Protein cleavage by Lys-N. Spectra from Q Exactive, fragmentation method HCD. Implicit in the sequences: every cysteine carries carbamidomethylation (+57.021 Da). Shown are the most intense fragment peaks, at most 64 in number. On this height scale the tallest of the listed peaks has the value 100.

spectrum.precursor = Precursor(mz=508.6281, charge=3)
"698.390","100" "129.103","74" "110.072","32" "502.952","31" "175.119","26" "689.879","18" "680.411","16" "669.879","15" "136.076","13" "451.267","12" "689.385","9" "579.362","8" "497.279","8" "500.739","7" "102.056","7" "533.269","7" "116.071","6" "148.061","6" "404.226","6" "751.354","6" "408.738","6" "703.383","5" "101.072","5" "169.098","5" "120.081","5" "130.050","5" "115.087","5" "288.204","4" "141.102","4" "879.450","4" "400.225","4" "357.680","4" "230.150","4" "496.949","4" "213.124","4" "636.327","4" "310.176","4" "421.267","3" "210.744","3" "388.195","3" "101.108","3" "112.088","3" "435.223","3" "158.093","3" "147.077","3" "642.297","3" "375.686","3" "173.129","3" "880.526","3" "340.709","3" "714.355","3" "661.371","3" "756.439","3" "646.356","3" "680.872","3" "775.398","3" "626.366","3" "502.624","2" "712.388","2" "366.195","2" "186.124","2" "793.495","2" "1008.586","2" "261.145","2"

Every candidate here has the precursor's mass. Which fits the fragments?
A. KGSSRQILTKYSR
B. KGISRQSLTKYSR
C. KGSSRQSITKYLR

Answer: C
A count of matched b and y ions gives 7 for A, 4 for B and 14 for C.

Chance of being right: 99%
Fragment matches: [(175.119, "y1"), (288.204, "y2"), (451.267, "y3"), (579.362, "y4"), (680.411, "y5"), (340.709, "y5^2"), (793.495, "y6"), (880.526, "y7"), (1008.586, "y8"), (626.366, "y10^2"), (669.879, "y11^2"), (698.390, "y12^2"), (186.124, "b2"), (366.195, "b7^2"), (158.093, "y1-17"), (661.371, "y11-17^2"), (689.385, "y12-18^2"), (689.879, "y12-17^2"), (169.098, "b2-17"), (714.355, "b7-17"), (357.680, "b7-17^2"), (101.108, "a1"), (502.624, "precursor-18^3"), (502.952, "precursor-17^3"), (230.150, "internal TK"), (388.195, "internal GSSR"), (101.072, "imm Q"), (112.088, "imm R-17"), (136.076, "imm Y")]